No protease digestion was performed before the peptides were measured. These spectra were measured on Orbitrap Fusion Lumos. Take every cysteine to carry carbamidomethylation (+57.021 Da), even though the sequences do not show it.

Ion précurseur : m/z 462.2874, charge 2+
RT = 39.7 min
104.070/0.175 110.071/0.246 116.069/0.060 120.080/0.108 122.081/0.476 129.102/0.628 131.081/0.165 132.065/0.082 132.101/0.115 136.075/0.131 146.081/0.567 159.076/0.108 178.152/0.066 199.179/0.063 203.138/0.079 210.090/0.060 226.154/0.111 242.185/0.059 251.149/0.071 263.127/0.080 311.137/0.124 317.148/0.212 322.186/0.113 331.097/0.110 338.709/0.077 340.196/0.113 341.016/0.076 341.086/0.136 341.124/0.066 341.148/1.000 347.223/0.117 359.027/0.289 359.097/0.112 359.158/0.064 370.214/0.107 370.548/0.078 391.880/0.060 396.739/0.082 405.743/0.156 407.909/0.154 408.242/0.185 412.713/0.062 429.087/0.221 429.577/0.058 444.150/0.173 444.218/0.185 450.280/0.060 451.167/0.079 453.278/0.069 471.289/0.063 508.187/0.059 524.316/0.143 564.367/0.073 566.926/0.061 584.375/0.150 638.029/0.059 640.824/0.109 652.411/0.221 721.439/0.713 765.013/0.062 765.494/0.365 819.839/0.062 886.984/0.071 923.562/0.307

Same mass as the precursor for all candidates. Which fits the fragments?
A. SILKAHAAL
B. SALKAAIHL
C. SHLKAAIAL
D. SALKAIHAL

D, which is SALKAIHAL. Compare the matched b and y ions: 4 for A, 8 for B, 4 for C and 12 for D.

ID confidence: 0.99
What each peak is: 132.101: y1; 203.138: y2; 340.196: y3; 453.278: y4; 524.316: y5; 652.411: y6; 765.494: y7; 159.076: b2; 471.289: b5; 584.375: b6; 721.439: b7; 396.739: b8 2+; 322.186: y3-H2O; 131.081: a2; 923.562: precursor; 450.280: KAIH internal; 110.071: Imm-H